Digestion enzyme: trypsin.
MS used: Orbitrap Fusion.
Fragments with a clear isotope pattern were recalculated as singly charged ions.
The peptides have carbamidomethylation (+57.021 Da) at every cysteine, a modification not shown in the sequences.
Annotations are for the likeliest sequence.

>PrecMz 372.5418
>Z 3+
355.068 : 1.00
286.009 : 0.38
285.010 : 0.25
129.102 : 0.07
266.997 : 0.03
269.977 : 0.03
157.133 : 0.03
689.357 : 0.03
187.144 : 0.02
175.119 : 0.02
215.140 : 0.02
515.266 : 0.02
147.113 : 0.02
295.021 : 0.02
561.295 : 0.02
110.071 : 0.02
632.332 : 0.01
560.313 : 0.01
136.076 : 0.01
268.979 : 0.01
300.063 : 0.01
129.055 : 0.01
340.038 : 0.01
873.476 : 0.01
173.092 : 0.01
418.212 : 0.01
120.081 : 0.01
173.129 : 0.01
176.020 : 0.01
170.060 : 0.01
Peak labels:
- y1 +K, 147.113
- y4 +EQR, 560.313
- y5 +E, 689.357
- y7 +AL, 873.476
- y1-18, 129.102
- a2, 215.140
Ranking: {"IEALEEQRK": "90%"}
Calculated monoisotopic mass: 1114.5982 Da
Error: +4.8 ppm
Explained intensity: 8%
Measured neutral mass: 1114.604 Da
Stretches of unproven order: I1-E2, A3-L4, E6-R8